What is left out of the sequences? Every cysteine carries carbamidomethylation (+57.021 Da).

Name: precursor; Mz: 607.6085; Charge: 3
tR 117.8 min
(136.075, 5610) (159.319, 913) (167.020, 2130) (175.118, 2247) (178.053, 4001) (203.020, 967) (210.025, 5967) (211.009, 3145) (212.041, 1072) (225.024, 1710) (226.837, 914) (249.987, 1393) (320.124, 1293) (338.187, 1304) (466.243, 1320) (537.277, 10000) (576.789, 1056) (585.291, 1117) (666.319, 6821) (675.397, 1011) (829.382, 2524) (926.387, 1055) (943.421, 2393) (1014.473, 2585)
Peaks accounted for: 175.118 is y1 +R, 338.187 is y2 +Y, 466.243 is y3 +Q, 537.277 is y4 +A, 666.319 is y5 +E, 829.382 is y6 +Y, 943.421 is y7 +N, 1014.473 is y8 +A, 320.124 is b3 +DGF, 926.387 is y7-NH3, 136.075 is immonium Y
Proposed peptide: DGFTEGSLANYEAQYR
Confidence: 0.99
Monoisotopic mass: 1819.8013 Da | Precursor error: +1.3 ppm | Share of listed intensity explained: 59% | Backbone bonds with an ion: 9 of 15 | Neutral mass: 1819.804 Da | Residues whose order the peaks leave open: D1-F3, T4-L8

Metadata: Species in the dataset: Leishmania tarentolae and Trypanosoma cruzi cruzi. Protease: trypsin. The mass spectrometer was Q Exactive.